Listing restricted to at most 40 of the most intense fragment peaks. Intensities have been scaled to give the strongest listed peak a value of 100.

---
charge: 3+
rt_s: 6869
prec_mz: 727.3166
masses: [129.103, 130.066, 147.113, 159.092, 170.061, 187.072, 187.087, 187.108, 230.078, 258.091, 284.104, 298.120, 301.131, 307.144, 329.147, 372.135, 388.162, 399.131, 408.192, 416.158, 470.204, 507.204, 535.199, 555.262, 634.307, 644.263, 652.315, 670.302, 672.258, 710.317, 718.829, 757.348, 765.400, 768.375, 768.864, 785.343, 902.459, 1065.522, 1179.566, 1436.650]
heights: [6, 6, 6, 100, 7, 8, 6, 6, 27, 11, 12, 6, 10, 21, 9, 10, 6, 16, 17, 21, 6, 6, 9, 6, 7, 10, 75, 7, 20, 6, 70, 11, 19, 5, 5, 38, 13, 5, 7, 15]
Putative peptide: (+43.01)-GEWNDVPC(+57.02)NYHLPFTC(+57.02)K
Confidence in the match: high, 85%
Theoretical neutral mass: 2178.9251 Da; Mass error: +1.3 ppm; Backbone bonds with an ion: 13 of 16; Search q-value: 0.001; Protein: Aggrecan core protein (ACAN, P16112); Taxon: Homo sapiens; Measured neutral mass: 2178.928 Da; Order not fixed by the main ion series: G1-E2, N4-V6
Assigned peaks: imm W (159.092), y5 (652.315), y11 2+ (718.829), PC(+57.02)NYHL internal (785.343), b2 (230.078), b3 (416.158), y2 (307.144), PC(+57.02)NYH internal (672.258), y6 (765.400), y3 (408.192), y11 (1436.650), y7 (902.459), PC(+57.02) internal (258.091), PC(+57.02)N internal (372.135), WN internal (301.131), PC(+57.02)NY internal (535.199), NDV internal (329.147), y10 2+ (670.302), y5-H2O (634.307), y9 (1179.566), y1 (147.113), y11-NH3 2+ (710.317), a3 (388.162), y1-H2O (129.103), y4 (555.262), y8 (1065.522)

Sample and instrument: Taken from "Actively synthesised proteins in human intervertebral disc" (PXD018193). The origin of the sample is Homo sapiens. The sample was digested using trypsin. Spectra were acquired by HCD fragmentation; the instrument was Orbitrap Fusion Lumos.